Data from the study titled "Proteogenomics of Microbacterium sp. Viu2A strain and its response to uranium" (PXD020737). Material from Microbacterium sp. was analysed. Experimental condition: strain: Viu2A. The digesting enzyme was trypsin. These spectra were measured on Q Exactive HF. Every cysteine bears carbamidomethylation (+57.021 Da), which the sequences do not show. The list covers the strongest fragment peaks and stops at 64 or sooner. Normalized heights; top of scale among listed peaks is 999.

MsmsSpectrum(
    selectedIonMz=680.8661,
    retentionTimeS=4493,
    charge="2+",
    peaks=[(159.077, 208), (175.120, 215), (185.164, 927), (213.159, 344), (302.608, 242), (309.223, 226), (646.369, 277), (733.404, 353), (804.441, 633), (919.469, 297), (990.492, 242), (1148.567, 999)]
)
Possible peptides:
* LVSAADASPLGFGR - near certain, 99%
Mods: none
Elemental formula: C60H97N17O19
Calculated mass: 1359.7147 Da
Precursor error: +2.2 ppm
Intensity explained: 91%
Precursor neutral mass: 1359.718 Da
Peak identities: y12 1148.567 | a2 185.164 | y8 804.441 | y7 733.404 | b2 213.159 | y9 919.469 | y6 646.369 | y10 990.492 | y1 175.120 | int SA 159.077